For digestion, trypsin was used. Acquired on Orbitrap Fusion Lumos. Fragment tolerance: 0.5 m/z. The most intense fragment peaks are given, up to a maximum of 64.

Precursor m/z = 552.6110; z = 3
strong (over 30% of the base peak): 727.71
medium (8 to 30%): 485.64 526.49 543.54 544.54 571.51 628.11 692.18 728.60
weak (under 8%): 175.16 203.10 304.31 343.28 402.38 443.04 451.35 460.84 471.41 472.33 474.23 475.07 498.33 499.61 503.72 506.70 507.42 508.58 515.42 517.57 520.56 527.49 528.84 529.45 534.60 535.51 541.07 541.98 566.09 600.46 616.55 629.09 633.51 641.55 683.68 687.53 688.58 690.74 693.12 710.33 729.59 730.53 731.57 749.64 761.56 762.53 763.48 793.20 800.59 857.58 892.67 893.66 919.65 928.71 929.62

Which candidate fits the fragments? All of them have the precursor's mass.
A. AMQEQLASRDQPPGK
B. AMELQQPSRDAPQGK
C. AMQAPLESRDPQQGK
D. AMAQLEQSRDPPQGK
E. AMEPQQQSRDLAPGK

The peptide is AMAQLEQSRDPPQGK (D). A count of matched b and y ions gives 9 for A, 4 for B, 6 for C, 14 for D and 6 for E.

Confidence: 99%
Ion assignments:
727.71: y13++
692.18: y12++
628.11: y11++
571.51: y10++
526.49: y5+
485.64: y13+++
527.49: y5+ isotope
203.10: b2+
515.42: b5+